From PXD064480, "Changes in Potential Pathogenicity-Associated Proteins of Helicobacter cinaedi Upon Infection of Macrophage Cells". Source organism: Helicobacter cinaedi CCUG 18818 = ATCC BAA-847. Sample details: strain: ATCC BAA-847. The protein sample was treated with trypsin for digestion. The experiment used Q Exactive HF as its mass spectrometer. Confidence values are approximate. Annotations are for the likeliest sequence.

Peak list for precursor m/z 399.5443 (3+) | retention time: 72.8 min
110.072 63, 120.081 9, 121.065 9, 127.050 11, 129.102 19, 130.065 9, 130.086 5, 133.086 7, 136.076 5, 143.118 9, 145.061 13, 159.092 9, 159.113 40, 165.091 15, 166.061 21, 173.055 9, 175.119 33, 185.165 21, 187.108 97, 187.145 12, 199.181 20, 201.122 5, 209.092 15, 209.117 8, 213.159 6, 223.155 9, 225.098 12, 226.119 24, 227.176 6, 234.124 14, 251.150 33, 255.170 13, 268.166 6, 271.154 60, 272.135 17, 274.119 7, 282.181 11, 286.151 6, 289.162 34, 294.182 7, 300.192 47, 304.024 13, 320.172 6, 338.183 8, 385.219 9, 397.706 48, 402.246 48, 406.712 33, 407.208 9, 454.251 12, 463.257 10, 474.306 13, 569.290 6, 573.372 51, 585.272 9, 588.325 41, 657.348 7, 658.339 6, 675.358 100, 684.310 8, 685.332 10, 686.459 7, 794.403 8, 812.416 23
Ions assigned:
ion	m/z
y1 +R	175.119
y2 +N	289.162
y3 +L	402.246
y4 +W	588.325
y5 +S	675.358
y5^2+	338.183
y6 +H	812.416
y6^2+	406.712
y7^2+ +I	463.257
b2 +DG	173.055
y2-H2O	271.154
y2-NH3	272.135
y3-NH3	385.219
y4-NH3^2+	286.151
y5-H2O	657.348
y6-H2O	794.403
y6-H2O^2+	397.706
y7-H2O^2+	454.251
a2	145.061
internal-VI-CO	185.165
internal-VI	213.159
internal-IH-CO	223.155
internal-HS	225.098
internal-IH	251.150
internal-SW	274.119
immonium H	110.072
immonium W	159.092
Top candidate: DGVIHSWLNR
Match confidence: almost certain, 99%
Next best: -
Modifications: none | Chemical formula: C53H81N17O15 | Theoretical neutral mass: 1195.6098 Da | Error: +1.1 ppm | Matched intensity: 54% | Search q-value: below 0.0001 | Protein: Aconitate hydratase B (acnB, A0AAI8QH17) | Order not fixed by the main ion series: D1-G2